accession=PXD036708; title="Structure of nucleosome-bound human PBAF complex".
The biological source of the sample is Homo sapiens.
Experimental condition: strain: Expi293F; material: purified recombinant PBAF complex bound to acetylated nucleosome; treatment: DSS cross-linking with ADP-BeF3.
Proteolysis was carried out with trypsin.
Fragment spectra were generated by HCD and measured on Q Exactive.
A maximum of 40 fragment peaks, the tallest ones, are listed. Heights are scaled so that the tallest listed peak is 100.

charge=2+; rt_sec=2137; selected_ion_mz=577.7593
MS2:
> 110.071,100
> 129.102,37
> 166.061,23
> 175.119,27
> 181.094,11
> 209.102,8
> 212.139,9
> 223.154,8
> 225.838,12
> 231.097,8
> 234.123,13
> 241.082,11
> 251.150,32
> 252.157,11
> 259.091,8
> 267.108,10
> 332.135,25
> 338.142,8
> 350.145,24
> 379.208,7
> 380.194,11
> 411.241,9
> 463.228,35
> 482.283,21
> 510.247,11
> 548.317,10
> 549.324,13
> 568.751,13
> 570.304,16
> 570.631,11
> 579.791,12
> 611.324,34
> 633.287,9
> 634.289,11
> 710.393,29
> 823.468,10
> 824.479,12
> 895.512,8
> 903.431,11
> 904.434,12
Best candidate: EEEEKMFGR - 75%
Peak identities: 175.119 [y1]; 568.751 [precursor-H2O++]; 510.247 [y4]; 241.082 [b2-H2O]; 231.097 [a2]; 259.091 [b2]; 379.208 [y3]